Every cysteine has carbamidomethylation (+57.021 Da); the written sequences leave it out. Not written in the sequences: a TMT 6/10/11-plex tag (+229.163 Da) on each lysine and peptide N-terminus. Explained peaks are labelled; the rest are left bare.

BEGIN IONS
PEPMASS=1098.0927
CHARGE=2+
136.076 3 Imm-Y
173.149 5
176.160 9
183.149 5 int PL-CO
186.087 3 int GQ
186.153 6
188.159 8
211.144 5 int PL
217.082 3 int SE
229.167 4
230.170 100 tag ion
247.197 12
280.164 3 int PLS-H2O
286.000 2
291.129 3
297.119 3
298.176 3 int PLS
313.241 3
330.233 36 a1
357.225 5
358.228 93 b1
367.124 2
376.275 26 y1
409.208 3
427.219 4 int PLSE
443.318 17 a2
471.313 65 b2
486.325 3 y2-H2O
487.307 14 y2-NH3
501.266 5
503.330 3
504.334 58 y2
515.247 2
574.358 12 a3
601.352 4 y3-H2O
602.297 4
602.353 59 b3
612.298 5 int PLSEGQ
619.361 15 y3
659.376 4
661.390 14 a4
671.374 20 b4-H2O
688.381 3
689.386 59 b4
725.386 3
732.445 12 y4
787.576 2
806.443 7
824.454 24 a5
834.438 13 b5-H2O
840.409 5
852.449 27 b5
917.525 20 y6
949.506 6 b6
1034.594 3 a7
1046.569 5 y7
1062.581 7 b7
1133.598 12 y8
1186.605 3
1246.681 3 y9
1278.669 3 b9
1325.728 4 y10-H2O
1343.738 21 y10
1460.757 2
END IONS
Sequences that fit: {"QLMSYPLSEGQLDQK": "near certain, 99%"}
Formula: C91[13C]8H161N21[15N]2O30S | Theoretical neutral mass: 2194.1710 Da | Bond coverage: 13 of 14 | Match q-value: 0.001 | Protein match: Liver carboxylesterase 1 (CES1, P23141) | Protein positions: 362-376 | Cleavage: one end was not made by the enzyme

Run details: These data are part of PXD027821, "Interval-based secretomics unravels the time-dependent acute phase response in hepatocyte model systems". The sample analysed here came from Homo sapiens. Digestion of the proteins employed trypsin. For these measurements the instrument was Q Exactive.